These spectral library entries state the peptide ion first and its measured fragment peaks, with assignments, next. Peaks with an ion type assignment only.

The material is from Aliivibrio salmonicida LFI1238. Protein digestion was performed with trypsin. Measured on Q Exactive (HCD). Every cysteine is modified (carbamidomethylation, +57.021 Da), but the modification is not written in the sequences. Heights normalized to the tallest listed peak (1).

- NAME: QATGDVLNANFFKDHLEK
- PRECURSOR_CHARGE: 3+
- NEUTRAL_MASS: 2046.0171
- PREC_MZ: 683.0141
m/e;Height;assignment
147.113;0.682;y1
172.108;0.406;a2
182.092;0.332;b2-H2O
183.076;0.299;b2-NH3
200.103;0.286;b2
258.145;0.469;y2-H2O
272.124;0.192;internal GDV
274.103;1.000;internal TGD
276.156;0.318;y2
284.124;0.325;b3-NH3
389.240;0.216;y3
455.188;0.535;b5-H2O
456.169;0.315;b5-NH3
526.299;0.456;y4
554.257;0.517;b6-H2O
641.327;0.278;y5
667.344;0.206;b7-H2O
677.341;0.303;prec-NH3 3+
738.386;0.282;y12 2+
769.421;0.301;y6
781.383;0.242;b8-H2O
916.489;0.336;y7
1063.559;0.288;y8
1177.600;0.261;y9
1248.641;0.201;y10
1362.683;0.188;y11
//
Estimated probability: 99%

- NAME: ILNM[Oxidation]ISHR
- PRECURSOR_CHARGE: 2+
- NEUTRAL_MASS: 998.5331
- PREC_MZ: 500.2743
m/e;Height;assignment
86.097;1.000;L/I immonium
87.056;0.031;N immonium
110.071;0.030;H immonium
112.087;0.030;R-NH3 immonium
175.119;0.111;y1
199.180;0.296;a2
227.175;0.039;b2
375.169;0.017;internal LNM[Oxidation]
387.190;0.065;y6 2+
399.209;0.100;y3
443.731;0.076;y7 2+
512.293;0.085;y4
709.373;0.032;y6-CH4SO
773.371;0.067;y6
886.453;0.019;y7
//
Estimated probability: 99%

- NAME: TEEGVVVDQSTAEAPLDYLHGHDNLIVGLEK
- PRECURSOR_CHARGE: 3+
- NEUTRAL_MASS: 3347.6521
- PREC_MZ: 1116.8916
m/e;Height;assignment
231.098;0.863;b2
244.093;0.156;internal DQ
256.165;0.188;internal GVV
258.145;0.389;y2-H2O
259.093;0.116;internal EE
276.155;0.172;y2
286.139;0.341;internal EGV
316.114;0.190;internal EEG
326.171;0.215;internal PLD
342.130;0.144;b3-H2O
343.162;0.135;internal VDQ
360.140;0.380;b3
369.177;0.399;internal AEAP
385.208;0.178;internal EGVV
399.151;0.282;b4-H2O
415.184;0.115;internal EEGV
417.162;0.640;b4
446.261;1.000;y4
488.235;0.597;a5
498.220;0.716;b5-H2O
516.231;0.678;b5
545.330;0.721;y5
587.304;0.170;a6
597.288;0.495;b6-H2O
615.298;0.418;b6
658.414;0.234;y6
696.356;0.139;b7-H2O
885.540;0.241;y8
967.014;0.432;y17 2+
967.516;0.569;y17 2+ isotope
1000.569;0.126;y9
1002.530;0.273;y18 2+
1003.034;0.385;y18 2+ isotope
1067.051;0.173;y19 2+
1102.573;0.195;y20 2+
1137.626;0.149;y10
1153.096;0.195;y21 2+
1194.649;0.457;y11
1196.612;0.341;y22 2+
1252.130;0.283;y23-NH3 2+
1318.155;0.477;y24 2+
1331.706;0.383;y12
1367.689;0.414;y25 2+
1417.225;0.350;y26 2+
1444.798;0.123;y13
1445.798;0.133;y13 isotope
1607.857;0.276;y14
1933.021;0.466;y17
1934.022;0.612;y17 isotope
2004.051;0.188;y18
//
Estimated probability: 99%